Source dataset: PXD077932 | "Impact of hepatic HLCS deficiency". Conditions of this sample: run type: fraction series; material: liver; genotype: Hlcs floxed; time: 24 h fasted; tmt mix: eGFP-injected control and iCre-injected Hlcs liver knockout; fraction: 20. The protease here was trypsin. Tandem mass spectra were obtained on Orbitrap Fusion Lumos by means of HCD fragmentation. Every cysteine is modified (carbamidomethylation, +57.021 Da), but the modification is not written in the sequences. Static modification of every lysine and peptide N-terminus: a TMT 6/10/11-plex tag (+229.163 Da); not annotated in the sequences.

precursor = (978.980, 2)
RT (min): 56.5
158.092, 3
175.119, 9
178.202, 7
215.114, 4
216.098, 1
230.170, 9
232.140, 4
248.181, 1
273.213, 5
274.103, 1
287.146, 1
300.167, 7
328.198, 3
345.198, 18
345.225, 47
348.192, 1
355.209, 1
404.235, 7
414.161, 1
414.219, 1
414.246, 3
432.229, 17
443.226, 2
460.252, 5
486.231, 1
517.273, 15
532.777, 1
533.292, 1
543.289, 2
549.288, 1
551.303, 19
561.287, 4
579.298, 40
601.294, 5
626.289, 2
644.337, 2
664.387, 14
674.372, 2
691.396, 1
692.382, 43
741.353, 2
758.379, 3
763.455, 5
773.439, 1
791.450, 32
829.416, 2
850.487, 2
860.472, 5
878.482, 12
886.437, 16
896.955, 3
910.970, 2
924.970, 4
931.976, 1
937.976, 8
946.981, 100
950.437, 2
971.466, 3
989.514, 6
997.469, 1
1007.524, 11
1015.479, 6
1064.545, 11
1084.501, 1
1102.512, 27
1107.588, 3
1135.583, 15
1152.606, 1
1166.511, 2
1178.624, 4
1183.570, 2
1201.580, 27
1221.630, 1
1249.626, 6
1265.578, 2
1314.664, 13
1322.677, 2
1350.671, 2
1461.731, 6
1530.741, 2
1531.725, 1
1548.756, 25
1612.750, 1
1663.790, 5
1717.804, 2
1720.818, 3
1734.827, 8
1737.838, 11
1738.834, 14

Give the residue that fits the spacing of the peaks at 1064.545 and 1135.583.
The distance between the peaks is 71.038, which fits the residue mass of alanine (A), 71.037.

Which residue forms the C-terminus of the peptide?
Residue: arginine (R).

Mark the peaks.
y1-NH3 (158.09) | y1 (175.12) | y2-NH3 (215.11) | int. NT (216.10) | intact tag (230.17) | y2 (232.14) | int. SEG (274.10) | y3-NH3 (328.20) | b1 (345.20) | y3 (345.23) | int. SFI (348.19) | a2 (404.24) | b2-H2O (414.22) | b2 (432.23) | y4-NH3 (443.23) | y4 (460.25) | y5-CH4SO (543.29) | a3 (551.30) | b3-H2O (561.29) | b3 (579.30) | y6-CH4SO (644.34) | a4 (664.39) | b4-H2O (674.37) | b4 (692.38) | y7-CH4SO (758.38) | a5 (763.46) | b5-H2O (773.44) | b5 (791.45) | y8-CH4SO (829.42) | a6 (850.49) | b6-H2O (860.47) | b6 (878.48) | y9-CH4SO (886.44) | prec-CH4SO(2+) (946.98) | y9 (950.44) | b7-H2O (989.51) | b7 (1007.52) | y10-CH4SO (1015.48) | b8 (1064.55) | y11-CH4SO (1102.51) | a9 (1107.59) | b9 (1135.58) | y11 (1166.51) | y12-CH4SO (1201.58) | a10 (1221.63) | b10 (1249.63) | y12 (1265.58) | y13-CH4SO (1314.66) | a11 (1322.68) | b11 (1350.67) | y14-CH4SO (1461.73) | y15-CH4SO (1548.76) | b13 (1612.75)

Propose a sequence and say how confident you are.
1. DSFIVSEGANTM(+15.99)DIGR - 99%